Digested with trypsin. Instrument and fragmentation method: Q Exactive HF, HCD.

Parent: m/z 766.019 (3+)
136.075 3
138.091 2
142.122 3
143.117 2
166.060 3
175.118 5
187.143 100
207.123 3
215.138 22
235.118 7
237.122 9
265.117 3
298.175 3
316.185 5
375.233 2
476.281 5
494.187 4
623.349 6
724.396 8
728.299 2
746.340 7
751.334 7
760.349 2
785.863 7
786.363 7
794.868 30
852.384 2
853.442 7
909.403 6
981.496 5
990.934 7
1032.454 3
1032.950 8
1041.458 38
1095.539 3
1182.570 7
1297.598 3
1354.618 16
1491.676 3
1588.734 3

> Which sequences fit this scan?
TITYNDPHGDSNGAETFTSIR
Estimated probability: 99%

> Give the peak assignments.
136.075	Imm-Y
175.118	y1
187.143	a2
207.123	int. PH-CO
215.138	b2
235.118	int. PH
237.122	int. TY-CO
265.117	int. TY
298.175	b3-H2O
316.185	b3
375.233	y3
476.281	y4
494.187	int. TYND
623.349	y5
724.396	y6
746.340	y14^2
760.349	prec-NH3^3
785.863	y15-H2O^2
786.363	y15-H2O^2+i
794.868	y15^2
852.384	y16^2
853.442	y7
909.403	y17^2
981.496	y9
990.934	y18^2
1032.454	y19-H2O^2
1032.950	y19-NH3^2
1041.458	y19^2
1095.539	y10
1182.570	y11
1297.598	y12
1354.618	y13
1491.676	y14
1588.734	y15

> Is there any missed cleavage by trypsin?
It has none.

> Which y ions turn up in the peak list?
y1, y3, y4, y5, y6, y7, y9, y10, y11, y12, y13, y14, y15, y16, y17, y18 and y19.